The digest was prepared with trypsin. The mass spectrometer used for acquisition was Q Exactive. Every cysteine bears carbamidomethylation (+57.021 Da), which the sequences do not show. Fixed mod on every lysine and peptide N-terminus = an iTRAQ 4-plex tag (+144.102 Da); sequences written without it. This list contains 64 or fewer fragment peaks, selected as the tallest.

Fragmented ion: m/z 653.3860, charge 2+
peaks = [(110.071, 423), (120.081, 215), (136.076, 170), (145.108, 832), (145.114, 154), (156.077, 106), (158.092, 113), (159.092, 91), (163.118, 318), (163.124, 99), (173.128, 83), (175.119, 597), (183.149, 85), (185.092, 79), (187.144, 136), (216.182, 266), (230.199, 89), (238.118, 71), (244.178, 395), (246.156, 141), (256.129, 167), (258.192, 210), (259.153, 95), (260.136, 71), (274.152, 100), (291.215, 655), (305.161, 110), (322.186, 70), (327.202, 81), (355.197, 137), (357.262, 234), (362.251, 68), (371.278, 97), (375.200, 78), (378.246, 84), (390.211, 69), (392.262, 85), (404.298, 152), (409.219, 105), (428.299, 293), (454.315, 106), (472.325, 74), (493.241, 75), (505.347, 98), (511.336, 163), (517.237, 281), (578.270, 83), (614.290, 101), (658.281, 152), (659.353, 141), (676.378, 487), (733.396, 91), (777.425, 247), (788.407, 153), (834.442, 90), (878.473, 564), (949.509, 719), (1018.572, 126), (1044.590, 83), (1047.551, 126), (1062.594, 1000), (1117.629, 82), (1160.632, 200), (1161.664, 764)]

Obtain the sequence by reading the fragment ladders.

The neutral mass is 1304.757 Da for the 2+ precursor at m/z 653.3860.

Reading from the C-terminal end, the y series starts at water plus a proton (19.018):
y1 175.119: +156.101 = R
y2 322.186: +147.067 = F
y? 676.378: +354.192 = an unresolved gap
y? 777.425: +101.047 = T
y? 878.473: +101.048 = T
y? 949.509: +71.036 = A
y? 1062.594: +113.085 = L/I
Interval from the last y ion to the full peptide (MH+): 243.17 = V with the terminal +144.10

With a proton (1.007) as the starting point, the b ladder from the N-terminus reads:
b1 244.178: +243.171 = V with the terminal +144.10
b2 357.262: +113.084 = L/I
b3 428.299: +71.037 = A

That gives VLATT[354.192]FR; these steps do not settle the rest. Each L may be isoleucine.

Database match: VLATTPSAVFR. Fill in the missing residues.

- PSAV: calculated 354.190, observed 354.192
Peptide mass: 1304.757 Da (calculated).

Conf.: almost certain
Ions assigned: immonium F (120.081); tag ion (145.108); y1-NH3 (158.092); y1 (175.119); int(PS) (185.092); a1 (216.182); int(PSA-H2O) (238.118); b1 (244.178); int(PSA) (256.129); y2-NH3 (305.161); y2 (322.186); int(PSAV) (355.197); b2 (357.262); b3 (428.299); b4-H2O (511.336); y6-NH3 (659.353); y6 (676.378); y7 (777.425); y8 (878.473); y9 (949.509); y10-H2O (1044.590); y10 (1062.594)